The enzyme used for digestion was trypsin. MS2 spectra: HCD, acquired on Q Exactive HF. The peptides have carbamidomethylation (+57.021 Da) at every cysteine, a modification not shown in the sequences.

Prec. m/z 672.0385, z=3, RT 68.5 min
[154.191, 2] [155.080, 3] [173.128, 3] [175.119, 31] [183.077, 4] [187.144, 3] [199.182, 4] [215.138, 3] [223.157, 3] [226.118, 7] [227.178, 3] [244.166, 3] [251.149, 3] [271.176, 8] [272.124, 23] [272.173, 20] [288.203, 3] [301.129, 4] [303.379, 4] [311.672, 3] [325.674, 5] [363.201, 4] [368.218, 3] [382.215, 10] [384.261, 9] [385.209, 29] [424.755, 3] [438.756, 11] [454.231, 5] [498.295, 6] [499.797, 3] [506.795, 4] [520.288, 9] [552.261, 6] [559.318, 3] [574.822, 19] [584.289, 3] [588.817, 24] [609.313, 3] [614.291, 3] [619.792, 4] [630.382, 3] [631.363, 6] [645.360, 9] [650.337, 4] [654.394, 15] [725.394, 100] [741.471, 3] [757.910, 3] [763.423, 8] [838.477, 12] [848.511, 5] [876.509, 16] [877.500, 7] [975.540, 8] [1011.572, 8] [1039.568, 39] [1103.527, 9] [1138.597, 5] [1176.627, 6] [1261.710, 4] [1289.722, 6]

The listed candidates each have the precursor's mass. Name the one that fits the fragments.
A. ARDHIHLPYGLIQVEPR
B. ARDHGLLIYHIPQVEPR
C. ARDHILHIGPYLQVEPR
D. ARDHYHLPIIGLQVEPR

B: ARDHGLLIYHIPQVEPR. Series b and y, matched ions: 3 for A, 20 for B, 3 for C and 3 for D.

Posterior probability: 99%
Ion assignments:
175.119	y1
199.182	LL-28 internal
223.157	HI-28 internal
226.118	PQ internal
227.178	LL internal
251.149	HI internal
272.173	y2
301.129	YH internal
325.674	b6(2+)
363.201	y6(2+)
382.215	b7(2+)
438.756	b8(2+)
454.231	PQVE internal
520.288	b9(2+)
588.817	b10(2+)
645.360	b11(2+)
650.337	b6
725.394	y6
757.910	b13(2+)
763.423	b7
838.477	y7
848.511	a8
876.509	b8
975.540	y8
1011.572	a9
1039.568	b9
1138.597	y9
1176.627	b10
1261.710	a11
1289.722	b11